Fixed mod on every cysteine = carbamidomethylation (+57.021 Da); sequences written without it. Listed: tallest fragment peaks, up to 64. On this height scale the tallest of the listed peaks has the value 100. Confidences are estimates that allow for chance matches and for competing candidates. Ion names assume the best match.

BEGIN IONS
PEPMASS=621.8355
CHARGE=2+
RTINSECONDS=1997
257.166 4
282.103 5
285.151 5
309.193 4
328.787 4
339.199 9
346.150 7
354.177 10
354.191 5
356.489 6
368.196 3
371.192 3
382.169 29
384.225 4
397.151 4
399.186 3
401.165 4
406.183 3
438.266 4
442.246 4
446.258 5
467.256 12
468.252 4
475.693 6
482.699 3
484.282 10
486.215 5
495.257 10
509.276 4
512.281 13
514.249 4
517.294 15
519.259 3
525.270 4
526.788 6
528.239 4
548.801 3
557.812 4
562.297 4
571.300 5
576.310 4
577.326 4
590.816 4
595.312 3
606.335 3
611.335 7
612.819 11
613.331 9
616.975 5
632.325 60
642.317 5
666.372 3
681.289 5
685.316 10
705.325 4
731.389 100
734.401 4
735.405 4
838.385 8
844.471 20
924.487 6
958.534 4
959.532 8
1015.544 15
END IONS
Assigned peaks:
* 731.389 = y7
* 632.325 = y6
* 382.169 = b5-NH3
* 844.471 = y8
* 517.294 = y5
* 1015.544 = y10
* 512.281 = b6
* 484.282 = a6
* 495.257 = b6-NH3
* 613.331 = prec-NH3++
* 446.258 = y4
* 285.151 = b4
* 384.225 = internal VGNL
* 958.534 = y9
* 401.165 = internal VDAD
* 557.812 = y11++
* 371.192 = internal ADLA
* 548.801 = y11-H2O++
Peptide candidates:
* AGVGNLVDADLAK | 99%
Mods: none | Precursor error: -4.1 ppm | Share of listed intensity explained: 57% | Cleavages seen: 8 of 12 | Neutral mass: 1241.656 Da | Termini: one end was not made by the enzyme

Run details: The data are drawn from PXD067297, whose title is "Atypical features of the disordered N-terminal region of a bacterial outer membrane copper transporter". Organism(s): Caulobacter vibrioides NA1000. Experimental condition: strain: NA1000; medium: PYE. Digested with trypsin. Source instrument: timsTOF Pro.